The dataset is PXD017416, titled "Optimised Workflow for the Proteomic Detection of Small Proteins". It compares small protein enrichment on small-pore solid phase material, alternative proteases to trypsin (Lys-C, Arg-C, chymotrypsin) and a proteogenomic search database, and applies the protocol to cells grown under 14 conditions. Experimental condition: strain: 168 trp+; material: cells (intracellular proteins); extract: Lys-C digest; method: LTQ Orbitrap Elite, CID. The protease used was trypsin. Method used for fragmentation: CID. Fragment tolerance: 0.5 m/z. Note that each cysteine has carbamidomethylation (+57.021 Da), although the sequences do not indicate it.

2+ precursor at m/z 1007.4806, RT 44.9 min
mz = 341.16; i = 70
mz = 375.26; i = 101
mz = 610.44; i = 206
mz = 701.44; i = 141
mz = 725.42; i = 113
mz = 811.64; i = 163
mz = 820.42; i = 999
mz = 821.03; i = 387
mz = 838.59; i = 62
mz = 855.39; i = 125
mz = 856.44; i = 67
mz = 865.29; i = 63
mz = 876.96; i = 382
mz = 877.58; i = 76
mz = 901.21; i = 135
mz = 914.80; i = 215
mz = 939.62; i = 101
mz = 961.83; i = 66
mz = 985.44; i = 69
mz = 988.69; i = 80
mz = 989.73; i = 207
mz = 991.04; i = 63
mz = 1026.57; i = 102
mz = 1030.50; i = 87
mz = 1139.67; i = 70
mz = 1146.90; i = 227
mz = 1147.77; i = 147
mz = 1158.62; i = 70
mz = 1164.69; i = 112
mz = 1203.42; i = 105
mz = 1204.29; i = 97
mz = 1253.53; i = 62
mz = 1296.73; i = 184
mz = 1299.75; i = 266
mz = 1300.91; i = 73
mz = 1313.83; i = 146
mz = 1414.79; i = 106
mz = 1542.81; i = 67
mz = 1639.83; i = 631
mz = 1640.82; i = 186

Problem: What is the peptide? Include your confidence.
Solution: NFLPGADCLSTIDCFRK (99%)

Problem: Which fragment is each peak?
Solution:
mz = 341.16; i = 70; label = none
mz = 375.26; i = 101; label = b3
mz = 610.44; i = 206; label = y4
mz = 701.44; i = 141; label = none
mz = 725.42; i = 113; label = y5
mz = 811.64; i = 163; label = y14-H2O++
mz = 820.42; i = 999; label = y14++
mz = 821.03; i = 387; label = none
mz = 838.59; i = 62; label = y6
mz = 855.39; i = 125; label = none
mz = 856.44; i = 67; label = none
mz = 865.29; i = 63; label = none
mz = 876.96; i = 382; label = y15++
mz = 877.58; i = 76; label = none
mz = 901.21; i = 135; label = none
mz = 914.80; i = 215; label = none
mz = 939.62; i = 101; label = y7
mz = 961.83; i = 66; label = none
mz = 985.44; i = 69; label = none
mz = 988.69; i = 80; label = b9
mz = 989.73; i = 207; label = none
mz = 991.04; i = 63; label = none
mz = 1026.57; i = 102; label = y8
mz = 1030.50; i = 87; label = none
mz = 1139.67; i = 70; label = y9
mz = 1146.90; i = 227; label = none
mz = 1147.77; i = 147; label = none
mz = 1158.62; i = 70; label = b11-H2O
mz = 1164.69; i = 112; label = none
mz = 1203.42; i = 105; label = none
mz = 1204.29; i = 97; label = none
mz = 1253.53; i = 62; label = none
mz = 1296.73; i = 184; label = none
mz = 1299.75; i = 266; label = y10
mz = 1300.91; i = 73; label = y10 isotope
mz = 1313.83; i = 146; label = none
mz = 1414.79; i = 106; label = y11
mz = 1542.81; i = 67; label = y13
mz = 1639.83; i = 631; label = y14
mz = 1640.82; i = 186; label = y14 isotope